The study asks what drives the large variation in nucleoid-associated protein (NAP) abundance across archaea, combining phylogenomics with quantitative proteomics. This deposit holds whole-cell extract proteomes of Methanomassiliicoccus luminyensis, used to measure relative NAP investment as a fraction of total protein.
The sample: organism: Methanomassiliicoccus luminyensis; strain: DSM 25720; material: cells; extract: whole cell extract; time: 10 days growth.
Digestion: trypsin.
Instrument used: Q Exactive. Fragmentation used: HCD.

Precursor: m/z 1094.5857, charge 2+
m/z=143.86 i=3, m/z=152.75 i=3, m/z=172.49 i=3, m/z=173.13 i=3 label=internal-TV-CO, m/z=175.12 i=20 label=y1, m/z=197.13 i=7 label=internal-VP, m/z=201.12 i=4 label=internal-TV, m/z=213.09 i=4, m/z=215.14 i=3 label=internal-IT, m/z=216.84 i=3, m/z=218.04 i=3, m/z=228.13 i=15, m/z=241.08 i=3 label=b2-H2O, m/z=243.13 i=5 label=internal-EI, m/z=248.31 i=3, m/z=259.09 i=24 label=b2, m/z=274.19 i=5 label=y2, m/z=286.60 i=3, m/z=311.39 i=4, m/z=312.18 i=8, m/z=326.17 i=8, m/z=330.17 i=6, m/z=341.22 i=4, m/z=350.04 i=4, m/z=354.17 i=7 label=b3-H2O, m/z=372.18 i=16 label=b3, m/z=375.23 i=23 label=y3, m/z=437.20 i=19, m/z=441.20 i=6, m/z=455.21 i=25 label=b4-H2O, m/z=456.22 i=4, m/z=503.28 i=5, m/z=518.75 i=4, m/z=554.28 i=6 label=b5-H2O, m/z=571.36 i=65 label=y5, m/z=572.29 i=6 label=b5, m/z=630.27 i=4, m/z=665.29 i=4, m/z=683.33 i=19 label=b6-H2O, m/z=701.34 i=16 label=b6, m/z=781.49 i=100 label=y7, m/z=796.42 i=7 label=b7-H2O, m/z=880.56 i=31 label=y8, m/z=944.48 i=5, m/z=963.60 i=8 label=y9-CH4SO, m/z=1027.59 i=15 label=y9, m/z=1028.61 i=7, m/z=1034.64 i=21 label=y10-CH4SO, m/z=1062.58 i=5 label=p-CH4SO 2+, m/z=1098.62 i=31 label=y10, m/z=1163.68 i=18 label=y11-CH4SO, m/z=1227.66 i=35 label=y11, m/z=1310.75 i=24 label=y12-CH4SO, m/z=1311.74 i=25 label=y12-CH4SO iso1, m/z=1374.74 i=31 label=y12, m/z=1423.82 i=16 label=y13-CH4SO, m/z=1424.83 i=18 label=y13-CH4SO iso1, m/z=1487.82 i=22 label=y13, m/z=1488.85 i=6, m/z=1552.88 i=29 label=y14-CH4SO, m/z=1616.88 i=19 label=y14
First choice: EEITVELFEAM[Oxidation]VPIPVTVR [firm]
PTMs: oxidation on M11
Chemical formula: C99H162N22O31S
Calculated monoisotopic mass: 2187.1497 Da